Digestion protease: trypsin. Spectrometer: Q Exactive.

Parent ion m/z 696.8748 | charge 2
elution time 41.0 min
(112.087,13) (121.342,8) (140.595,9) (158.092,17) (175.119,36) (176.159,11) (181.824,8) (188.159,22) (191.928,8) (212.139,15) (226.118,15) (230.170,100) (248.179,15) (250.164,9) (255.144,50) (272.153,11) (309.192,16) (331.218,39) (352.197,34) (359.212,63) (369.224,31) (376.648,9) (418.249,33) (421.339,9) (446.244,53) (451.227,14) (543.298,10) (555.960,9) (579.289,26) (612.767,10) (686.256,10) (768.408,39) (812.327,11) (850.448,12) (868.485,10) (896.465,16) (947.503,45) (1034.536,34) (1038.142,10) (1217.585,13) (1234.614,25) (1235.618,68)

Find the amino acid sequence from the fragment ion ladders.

The neutral mass is 1391.735 Da for the 2+ precursor at m/z 696.8748.

y series (read from the C-terminus; start 19.018, water plus a proton):
y1 175.119: +156.101 = R
y3 369.224: +194.105 = possibly P + P
y? 850.448: +481.224 = residues left unassigned
y? 947.503: +97.055 = P
y? 1034.536: +87.033 = S
Between the last y ion and the whole peptide (MH+): 358.21 = E with the terminal +229.16

Series: b; read from: N-terminus; start: a proton (1.007):
b1 359.212: +358.205 = E with the terminal +229.16
b2 446.244: +87.032 = S
b3 543.298: +97.054 = P
b5 768.408: +225.110 = a gap (could be P + Q, in either order)
b6 896.465: +128.057 = Q

b 896.465 plus y 369.224 differs from the neutral mass plus two protons by 128.06 = Q

These singly charged ions give only part of the sequence: (+229.16)-ESP[225.110]QQ[194.105]R.

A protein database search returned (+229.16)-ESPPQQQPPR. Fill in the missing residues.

The gap of 225.110 is PQ, calculated 225.111.
The gap of 194.105 is PP, calculated 194.106.
Its calculated mass is 1391.736 Da, and the precursor gives 1391.735.

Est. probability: 99%
Assignments: immonium R-NH3 = 112.087 | y1-NH3 = 158.092 | y1 = 175.119 | int PQ = 226.118 | tag ion = 230.170 | y2-NH3 = 255.144 | a1 = 331.218 | y3-NH3 = 352.197 | b1 = 359.212 | y3 = 369.224 | a2 = 418.249 | b2 = 446.244 | int PPQQ = 451.227 | b3 = 543.298 | int PPQQQ = 579.289 | b5 = 768.408 | y7 = 850.448 | b6 = 896.465 | y8 = 947.503 | y9 = 1034.536